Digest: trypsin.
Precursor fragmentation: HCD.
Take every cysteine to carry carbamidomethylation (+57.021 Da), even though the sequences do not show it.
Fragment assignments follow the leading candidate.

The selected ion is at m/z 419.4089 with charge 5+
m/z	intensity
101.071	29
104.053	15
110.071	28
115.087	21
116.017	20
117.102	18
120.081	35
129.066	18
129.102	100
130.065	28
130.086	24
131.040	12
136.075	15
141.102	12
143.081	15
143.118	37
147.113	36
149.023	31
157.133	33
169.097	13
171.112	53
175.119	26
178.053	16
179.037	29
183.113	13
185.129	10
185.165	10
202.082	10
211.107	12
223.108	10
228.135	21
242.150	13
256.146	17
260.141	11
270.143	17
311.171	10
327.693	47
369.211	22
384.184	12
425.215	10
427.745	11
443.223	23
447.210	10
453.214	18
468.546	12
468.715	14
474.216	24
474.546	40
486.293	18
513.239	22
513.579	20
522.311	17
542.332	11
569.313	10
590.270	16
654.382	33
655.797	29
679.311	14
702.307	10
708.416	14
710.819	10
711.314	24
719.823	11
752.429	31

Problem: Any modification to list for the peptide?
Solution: Yes. Reportable: oxidation on M16.

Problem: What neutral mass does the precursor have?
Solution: 2092.008 Da. Working: subtract the proton mass 1.00728 from the m/z, then multiply by 5.

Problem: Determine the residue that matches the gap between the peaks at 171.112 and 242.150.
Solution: The residue mass of alanine (A) is 71.037, which matches the gap of 71.038.

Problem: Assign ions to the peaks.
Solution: y1 = 147.113; y4 = 569.313; y7²⁺ = 468.715; y9²⁺ = 590.270; y10²⁺ = 655.797; y11²⁺ = 719.823; y12³⁺ = 513.239; b2 = 171.112; b3 = 242.150; b5 = 443.223; y1-H2O = 129.102; y1-NH3 = 130.086; y11-H2O²⁺ = 710.819; y11-NH3²⁺ = 711.314; b4-H2O = 311.171; b5-H2O = 425.215; a2 = 143.118; Q immonium = 101.071; M immonium = 104.053; H immonium = 110.071; F immonium = 120.081

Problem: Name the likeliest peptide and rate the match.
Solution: VAASNIVQMKDDHDKM(ox)FK
Probability correct: 95%
Could also be: none

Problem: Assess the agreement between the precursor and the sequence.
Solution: The calculated value is m/z 419.4089, and the resulting error is 0.0 ppm.

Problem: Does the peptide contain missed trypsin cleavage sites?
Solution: 2 missed: after K10 and K15.